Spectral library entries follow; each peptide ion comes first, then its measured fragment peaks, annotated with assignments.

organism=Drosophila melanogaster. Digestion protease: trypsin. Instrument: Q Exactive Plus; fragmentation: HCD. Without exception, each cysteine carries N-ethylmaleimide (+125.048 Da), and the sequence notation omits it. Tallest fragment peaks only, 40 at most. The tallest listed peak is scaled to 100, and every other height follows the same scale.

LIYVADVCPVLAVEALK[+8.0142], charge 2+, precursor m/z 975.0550
peak 136.0759 40 [immonium Y]
peak 183.1496 9
peak 199.1808 44 [a2]
peak 211.1443 10
peak 227.1757 78 [b2]
peak 235.1445 40 [internal YV-CO]
peak 263.1394 29 [internal YV]
peak 277.1550 9 [internal IY]
peak 286.1402 7 [internal VAD]
peak 334.1765 15 [internal YVA]
peak 339.2032 20
peak 345.2179 12
peak 376.2234 11 [internal IYV]
peak 390.2392 91 [b3]
peak 447.2610 17 [internal IYVA]
peak 449.2037 24 [internal YVAD]
peak 461.3129 16 [a4]
peak 468.2914 13 [y4]
peak 489.3081 22 [b4]
peak 509.3092 9
peak 521.1708 13
peak 560.3453 9 [b5]
peak 567.3600 11 [y5]
peak 638.3979 13 [y6]
peak 661.3563 8
peak 675.3726 17 [b6]
peak 751.4821 9 [y7]
peak 774.4426 7 [b7]
peak 947.6027 59 [y9]
peak 1113.6021 7
peak 1114.6113 7
peak 1121.6244 7
peak 1175.6604 100 [y10]
peak 1247.1250 7
peak 1274.7297 34 [y11]
peak 1303.6940 9
peak 1389.7571 68 [y12]
peak 1460.7928 99 [y13]
peak 1559.8615 26 [y14]
peak 1722.9269 12 [y15]
Probability correct: 99%

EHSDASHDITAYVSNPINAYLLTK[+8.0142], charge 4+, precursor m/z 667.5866
peak 185.1284 6
peak 211.1444 6 [internal PI]
peak 256.1754 8 [y2]
peak 267.1089 8 [b2]
peak 304.1293 7
peak 325.1874 6 [internal NPI]
peak 349.1513 6 [internal NAY]
peak 359.0288 15
peak 369.2591 8 [y3]
peak 429.0894 9
peak 462.2355 7 [internal INAY]
peak 482.3431 7 [y4]
peak 520.8160 32 [y9 2+]
peak 529.2205 9
peak 538.2267 12 [b10-H2O 2+]
peak 547.2303 10 [b10 2+]
peak 560.8113 6
peak 564.7393 9
peak 573.7450 41 [b11-H2O 2+]
peak 582.7503 48 [b11 2+]
peak 645.4070 13 [y5]
peak 650.2847 17
peak 655.7783 7
peak 664.2820 56 [b12 2+]
peak 713.8162 19 [b13 2+]
peak 716.4445 15 [y6]
peak 748.3267 29 [b14-H2O 2+]
peak 757.3317 10 [b14 2+]
peak 805.3469 10 [b15-H2O 2+]
peak 805.8490 11 [b15-H2O 2+ iso1]
peak 814.3535 9 [b15 2+]
peak 830.4871 100 [y7]
peak 888.9550 8
peak 943.5726 15 [y8]
peak 1040.6240 34 [y9]
peak 1056.5856 7
peak 1110.5271 6
peak 1146.4807 9 [b11-H2O]
peak 1164.4930 14 [b11]
peak 1327.5568 7 [b12]
Probability correct: 99%

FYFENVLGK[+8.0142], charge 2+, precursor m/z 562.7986
peak 84.0451 8 [immonium E-H2O]
peak 84.0815 7
peak 86.0972 100 [immonium L/I]
peak 87.0448 33
peak 87.0560 4 [immonium N]
peak 89.0604 7
peak 90.0953 7
peak 101.0715 7
peak 102.0555 6 [immonium E]
peak 104.0535 7
peak 110.0718 15
peak 120.0812 84 [immonium F]
peak 128.1073 6
peak 129.1026 14
peak 130.0654 10
peak 133.0862 9
peak 136.0759 50 [immonium Y]
peak 137.1167 10 [y1-H2O]
peak 147.1131 6
peak 155.1272 7 [y1]
peak 157.1338 5
peak 159.0919 4
peak 175.1192 5
peak 185.1279 9
peak 187.1078 6
peak 187.1444 10
peak 199.1807 12
peak 201.1237 5
peak 212.1487 9 [y2]
peak 215.1394 6
peak 227.1757 7
peak 252.1798 4
peak 283.1444 63 [a2]
peak 311.1393 14 [b2]
peak 325.2328 9 [y3]
peak 490.2303 5 [internal FENV]
peak 538.3450 5 [y5]
peak 667.3870 10 [y6]
peak 814.4554 47 [y7]
peak 977.5186 9 [y8]
Probability correct: 99%